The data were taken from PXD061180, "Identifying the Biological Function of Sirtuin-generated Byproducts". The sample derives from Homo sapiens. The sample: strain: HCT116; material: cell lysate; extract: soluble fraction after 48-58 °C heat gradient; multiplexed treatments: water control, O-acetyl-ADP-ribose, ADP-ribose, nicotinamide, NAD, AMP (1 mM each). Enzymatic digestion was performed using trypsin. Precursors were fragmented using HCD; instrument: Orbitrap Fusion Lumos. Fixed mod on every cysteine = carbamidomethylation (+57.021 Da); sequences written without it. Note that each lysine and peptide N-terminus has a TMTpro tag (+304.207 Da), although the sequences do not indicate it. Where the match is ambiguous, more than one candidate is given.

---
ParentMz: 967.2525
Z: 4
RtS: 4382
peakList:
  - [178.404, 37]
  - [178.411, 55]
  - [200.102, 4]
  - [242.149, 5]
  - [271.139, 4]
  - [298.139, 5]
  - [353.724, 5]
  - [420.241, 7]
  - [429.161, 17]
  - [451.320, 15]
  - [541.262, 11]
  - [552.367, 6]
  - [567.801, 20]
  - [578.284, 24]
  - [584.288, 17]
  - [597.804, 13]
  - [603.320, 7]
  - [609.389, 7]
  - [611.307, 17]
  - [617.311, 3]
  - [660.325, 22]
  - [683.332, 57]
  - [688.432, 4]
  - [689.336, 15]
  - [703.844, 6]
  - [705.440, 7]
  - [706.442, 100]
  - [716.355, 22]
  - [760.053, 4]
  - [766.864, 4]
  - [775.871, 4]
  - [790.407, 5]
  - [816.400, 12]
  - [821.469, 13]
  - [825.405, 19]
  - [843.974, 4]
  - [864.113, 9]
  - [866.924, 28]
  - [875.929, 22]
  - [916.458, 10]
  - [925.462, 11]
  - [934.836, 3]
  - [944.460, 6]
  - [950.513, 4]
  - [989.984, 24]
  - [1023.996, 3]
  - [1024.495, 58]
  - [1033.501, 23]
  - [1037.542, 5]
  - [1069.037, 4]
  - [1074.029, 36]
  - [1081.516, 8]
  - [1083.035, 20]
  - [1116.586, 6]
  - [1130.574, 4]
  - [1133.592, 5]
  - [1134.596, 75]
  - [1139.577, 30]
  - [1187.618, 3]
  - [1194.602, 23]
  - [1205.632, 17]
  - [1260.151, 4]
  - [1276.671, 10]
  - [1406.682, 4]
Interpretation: DHCVQHLPDGSVTVESVLLQAAAPSEDPGTK
Reliability: 0.99
Next best: none in contention
Formula: C154[13C]14H271N41[15N]4O56S
Theoretical neutral mass: 3864.9813 Da
Intensity explained: 76%
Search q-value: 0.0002
Source protein: Integrator complex subunit 11 (INTS11, Q5TA45)
Species: Homo sapiens
Neutral mass: 3864.981 Da
Peak identities: 706.442 [y4], 1134.596 [y8], 1024.495 [b16-H2O^2+], 1074.029 [b17-H2O^2+], 1139.577 [b18^2+], 866.924 [b13-H2O^2+], 989.984 [b15^2+], 1194.602 [b7], 1033.501 [b16^2+], 875.929 [b13^2+], 660.325 [b15^3+], 1083.035 [b17^2+], 567.801 [y8^2+], 825.405 [b12^2+], 429.161 [PSED internal], 1205.632 [y9], 584.288 [b13^3+], 451.320 [y1], 689.336 [b16^3+], 821.469 [y5], 597.804 [b7^2+], 816.400 [b4], 925.462 [b14^2+], 541.262 [b6^2+], 1276.671 [y10], 916.458 [b14-H2O^2+], 864.113 [b21^3+], 1081.516 [b6], 609.389 [y3], 603.320 [y9^2+], 420.241 [b1], 552.367 [y2], 944.460 [b5], 703.844 [b9^2+], 1116.586 [y8-H2O], 353.724 [y4^2+], 1037.542 [y7], 242.149 [LQ internal], 775.871 [b11^2+], 950.513 [y6], 760.053 [b18^3+], 1406.682 [b9], 1260.151 [b20^2+], 271.139 [QAA internal], 200.102 [QA internal], 1130.574 [b18-H2O^2+], 688.432 [y4-H2O], 766.864 [b11-H2O^2+], 1187.618 [y9-H2O], 617.311 [b14^3+]